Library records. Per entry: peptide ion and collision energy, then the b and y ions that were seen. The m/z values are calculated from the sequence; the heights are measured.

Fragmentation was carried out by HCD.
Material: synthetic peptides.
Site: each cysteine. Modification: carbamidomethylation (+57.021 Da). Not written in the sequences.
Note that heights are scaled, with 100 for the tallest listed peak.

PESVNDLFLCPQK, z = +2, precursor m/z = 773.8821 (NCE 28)
147.113 <10> y1
227.103 <70> b2
275.171 <5> y2
314.135 <47> b3
372.224 <100> y3
413.203 <17> b4
527.246 <12> b5
532.255 <57> y4
642.273 <23> b6
645.339 <31> y5
725.356 <2> y12(2+)
755.357 <8> b7
792.407 <49> y6
902.425 <6> b8
905.491 <29> y7
1015.509 <7> b9
1020.518 <23> y8
1134.561 <51> y9
1175.540 <7> b10
1233.630 <13> y10
1320.662 <49> y11
1449.704 <10> y12

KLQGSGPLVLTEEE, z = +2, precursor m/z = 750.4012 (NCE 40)
148.060 <65> y1
242.186 <8> b2
277.103 <23> y2
334.690 <17> b7(2+)
370.245 <20> b3
391.232 <7> b8(2+)
406.146 <3> y3
427.266 <7> b4
440.766 <5> b9(2+)
507.193 <5> y4
514.298 <12> b5
547.832 <2> b11(2+)
571.320 <38> b6
620.277 <2> y5
668.373 <5> b7
781.457 <100> b8
880.525 <72> b9
993.609 <12> b10

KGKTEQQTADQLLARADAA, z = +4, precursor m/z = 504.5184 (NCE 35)
161.092 <14> y2
186.124 <4> b2
301.163 <1> b8(3+)
314.219 <3> b3
336.687 <2> b6(2+)
344.193 <5> y7(2+)
400.717 <4> b7(2+)
415.266 <1> b4
451.241 <12> b8(2+)
486.759 <16> b9(2+)
503.257 <13> y5
544.273 <65> b10(2+)
557.796 <2> y11(2+)
574.294 <100> y6
608.302 <48> b11(2+)
618.994 <4> b17(3+)
664.844 <9> b12(2+)
672.367 <6> b6
687.378 <96> y7
800.462 <18> y8
901.474 <3> b8
927.987 <2> b17(2+)
972.511 <3> b9
1087.538 <6> b10
1215.596 <2> b11

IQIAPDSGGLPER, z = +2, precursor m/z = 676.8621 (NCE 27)
175.119 <1> y1
242.150 <86> b2
355.234 <38> b3
401.214 <8> y3
426.271 <19> b4
464.230 <16> y9(2+)
499.749 <6> y10(2+)
620.320 <3> y12(2+)
628.341 <3> y6
715.373 <10> y7
830.400 <3> y8
927.453 <100> y9
952.510 <1> b10
998.490 <43> y10
1111.574 <54> y11

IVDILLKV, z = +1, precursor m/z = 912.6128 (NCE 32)
213.160 <8> b2
246.181 <22> y2
328.187 <81> b3
359.265 <14> y3
441.271 <100> b4
472.349 <12> y4
554.355 <67> b5
585.433 <8> y5
667.439 <12> b6
700.460 <4> y6
795.534 <2> b7

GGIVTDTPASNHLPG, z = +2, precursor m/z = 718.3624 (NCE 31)
173.092 <51> y2
228.134 <100> b3
286.176 <3> y3
327.203 <26> b4
396.704 <3> y8(2+)
423.235 <5> y4
428.250 <15> b5
447.227 <2> y9(2+)
537.278 <3> y5
543.277 <6> b6
555.265 <2> y11(2+)
624.310 <5> y6
644.325 <11> b7
695.347 <5> y7
792.400 <55> y8
893.448 <25> y9
1008.474 <27> y10
1109.522 <56> y11
1150.549 <4> b12
1208.591 <10> y12
1263.633 <11> b13

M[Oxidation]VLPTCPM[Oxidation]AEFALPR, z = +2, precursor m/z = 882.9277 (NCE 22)
247.111 <52> b2
272.172 <22> y2
360.195 <88> b3
385.256 <5> y3
456.293 <4> y4
558.296 <4> b5
603.361 <6> y5
604.284 <5> y10(2+)
654.807 <3> y11(2+)
703.334 <93> y12(2+)
718.326 <7> b6
759.876 <52> y13(2+)
1033.452 <3> b9
1047.529 <29> y9
1207.560 <7> y10
1308.608 <6> y11
1380.600 <3> b12
1405.660 <100> y12
1493.684 <8> b13
1518.744 <6> y13

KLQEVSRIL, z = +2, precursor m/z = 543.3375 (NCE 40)
132.102 <3> y1
242.186 <14> b2
245.186 <5> y2
370.245 <7> b3
401.287 <7> y3
421.248 <10> b7(2+)
488.319 <29> y4
587.388 <41> y5
685.388 <5> b6
716.430 <48> y6
844.489 <100> y7
957.573 <62> y8

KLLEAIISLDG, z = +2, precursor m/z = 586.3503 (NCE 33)
191.066 <100> y2
242.186 <4> b2
304.150 <14> y3
334.721 <2> b6(2+)
355.270 <11> b3
391.182 <9> y4
391.263 <3> b7(2+)
434.779 <11> b8(2+)
484.313 <9> b4
504.266 <5> y5
555.350 <29> b5
668.434 <75> b6
781.518 <38> b7
868.550 <32> b8
981.634 <6> b9

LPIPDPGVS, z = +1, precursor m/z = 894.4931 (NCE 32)
205.118 <2> y2
211.144 <25> b2
324.228 <13> b3
359.193 <100> y4
421.281 <3> b4
474.219 <6> y5
536.308 <26> b5
571.272 <62> y6
684.356 <5> y7
690.382 <2> b7
781.409 <4> y8
789.451 <7> b8

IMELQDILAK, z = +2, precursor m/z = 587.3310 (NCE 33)
147.113 <9> y1
218.150 <12> y2
245.132 <40> b2
331.234 <19> y3
374.174 <23> b3
400.747 <2> y7(2+)
444.318 <13> y4
487.258 <2> b4
530.789 <5> y9(2+)
559.345 <18> y5
687.404 <27> y6
730.344 <4> b6
800.488 <45> y7
843.428 <2> b7
929.530 <100> y8
1060.571 <36> y9